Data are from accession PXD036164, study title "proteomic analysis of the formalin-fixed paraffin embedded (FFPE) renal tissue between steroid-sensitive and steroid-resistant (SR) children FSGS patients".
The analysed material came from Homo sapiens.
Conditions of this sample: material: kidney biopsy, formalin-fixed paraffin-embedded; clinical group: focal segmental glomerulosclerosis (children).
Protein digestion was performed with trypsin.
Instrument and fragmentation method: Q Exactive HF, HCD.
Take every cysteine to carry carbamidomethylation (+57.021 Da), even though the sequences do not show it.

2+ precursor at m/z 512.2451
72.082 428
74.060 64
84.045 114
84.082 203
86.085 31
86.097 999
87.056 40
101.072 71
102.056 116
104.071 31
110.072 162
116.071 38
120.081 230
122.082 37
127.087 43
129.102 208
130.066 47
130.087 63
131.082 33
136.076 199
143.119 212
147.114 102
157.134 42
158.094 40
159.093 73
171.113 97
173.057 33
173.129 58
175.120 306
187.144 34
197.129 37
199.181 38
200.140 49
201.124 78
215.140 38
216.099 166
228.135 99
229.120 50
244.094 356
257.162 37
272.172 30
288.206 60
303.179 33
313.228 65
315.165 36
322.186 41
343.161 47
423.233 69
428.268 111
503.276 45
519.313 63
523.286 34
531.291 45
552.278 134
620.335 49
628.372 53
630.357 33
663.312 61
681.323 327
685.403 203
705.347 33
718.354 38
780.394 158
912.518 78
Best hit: (fo)-SGAVEETFR
Match probability: 85%
Runners-up: none
Chemical formula: C43H66N12O17 | Intensity explained: 41% | Bonds covered: 7 of 8 | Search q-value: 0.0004 | Taxon: Homo sapiens | Stretches of unproven order: S1-G2
Fragment annotation: Imm-V (72.08) | Imm-T (74.06) | Imm-E-H2O (84.05) | Imm-E (102.06) | Imm-F (120.08) | y_1-NH3 (158.09) | b_2 (173.06) | y_1 (175.12) | a_3 (216.10) | int GAV (228.14) | b_3 (244.09) | a_4 (315.17) | y_2 (322.19) | b_4 (343.16) | y_3 (423.23) | y_4 (552.28) | y_5-H2O (663.31) | y_5 (681.32) | y_6 (780.39)